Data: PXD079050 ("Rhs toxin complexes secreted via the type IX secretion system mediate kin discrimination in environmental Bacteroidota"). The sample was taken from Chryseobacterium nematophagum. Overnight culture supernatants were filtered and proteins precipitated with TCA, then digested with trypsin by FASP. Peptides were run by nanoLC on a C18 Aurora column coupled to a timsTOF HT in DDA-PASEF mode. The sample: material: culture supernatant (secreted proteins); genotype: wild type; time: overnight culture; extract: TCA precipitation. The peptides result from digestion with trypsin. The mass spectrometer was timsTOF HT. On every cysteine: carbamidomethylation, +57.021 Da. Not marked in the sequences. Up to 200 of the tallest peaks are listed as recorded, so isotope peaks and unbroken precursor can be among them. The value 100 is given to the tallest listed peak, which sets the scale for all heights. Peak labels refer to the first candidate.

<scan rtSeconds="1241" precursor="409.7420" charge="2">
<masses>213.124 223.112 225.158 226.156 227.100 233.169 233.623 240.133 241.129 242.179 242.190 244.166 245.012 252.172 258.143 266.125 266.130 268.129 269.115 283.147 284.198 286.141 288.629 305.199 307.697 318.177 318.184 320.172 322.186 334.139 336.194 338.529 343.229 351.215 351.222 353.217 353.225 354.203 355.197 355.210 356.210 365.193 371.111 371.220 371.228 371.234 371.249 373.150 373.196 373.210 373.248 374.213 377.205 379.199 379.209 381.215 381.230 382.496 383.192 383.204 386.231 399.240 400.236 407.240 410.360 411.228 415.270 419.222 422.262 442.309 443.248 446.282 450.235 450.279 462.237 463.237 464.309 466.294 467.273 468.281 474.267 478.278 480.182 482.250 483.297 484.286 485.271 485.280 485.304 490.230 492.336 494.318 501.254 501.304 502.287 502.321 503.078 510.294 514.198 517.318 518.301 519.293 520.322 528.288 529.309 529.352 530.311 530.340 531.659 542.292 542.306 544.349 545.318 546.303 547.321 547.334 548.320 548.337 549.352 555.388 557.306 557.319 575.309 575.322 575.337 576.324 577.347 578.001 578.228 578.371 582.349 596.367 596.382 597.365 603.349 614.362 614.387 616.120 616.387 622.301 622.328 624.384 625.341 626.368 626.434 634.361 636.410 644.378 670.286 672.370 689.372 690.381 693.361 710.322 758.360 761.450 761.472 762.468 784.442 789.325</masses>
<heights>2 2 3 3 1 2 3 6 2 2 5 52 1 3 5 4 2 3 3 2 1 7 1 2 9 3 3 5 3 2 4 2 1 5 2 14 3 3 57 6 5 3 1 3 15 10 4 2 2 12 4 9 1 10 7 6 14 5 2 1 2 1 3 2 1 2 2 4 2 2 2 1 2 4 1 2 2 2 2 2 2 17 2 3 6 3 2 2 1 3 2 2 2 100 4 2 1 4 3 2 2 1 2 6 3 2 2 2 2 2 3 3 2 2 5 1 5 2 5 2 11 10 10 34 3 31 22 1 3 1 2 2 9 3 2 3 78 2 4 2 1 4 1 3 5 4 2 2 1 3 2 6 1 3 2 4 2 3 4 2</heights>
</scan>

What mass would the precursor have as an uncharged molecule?
817.469 Da = 2 × (m/z − 1.00728).

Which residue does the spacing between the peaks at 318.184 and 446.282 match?
Observed 128.098, residue mass 128.095, matched to lysine (K).

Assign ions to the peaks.
244.166 = y2 +PK, 373.210 = y3 +E, 501.304 = y4 +K, 614.387 = y5 +I, 307.697 = y5^2+, 761.450 = y6 +F, 381.230 = y6^2+, 318.184 = b3 +GFI, 446.282 = b4 +K, 575.322 = b5 +E, 672.370 = b6 +P, 226.156 = y2-H2O, 355.197 = y3-H2O, 483.297 = y4-H2O, 484.286 = y4-NH3, 596.382 = y5-H2O, 597.365 = y5-NH3, 557.306 = b5-H2O, 547.321 = a5, 644.378 = a6, 240.133 = internal KE-H2O, 258.143 = internal KE, 353.217 = internal IKE-H2O, 371.228 = internal IKE, 468.281 = internal IKEP, 518.301 = internal FIKE

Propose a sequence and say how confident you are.
GFIKEPK
Match confidence: almost certain, 99%

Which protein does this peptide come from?
Uncharacterized protein (D1631_01060, A0A3M7TD97), residues 181 to 187; number of other genes with the same peptide: 1.

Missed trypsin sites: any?
1 found, after K4.

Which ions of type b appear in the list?
b3, b4, b5 and b6.

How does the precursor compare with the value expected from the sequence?
Since the calculated m/z is 409.7422, the error works out to -0.4 ppm.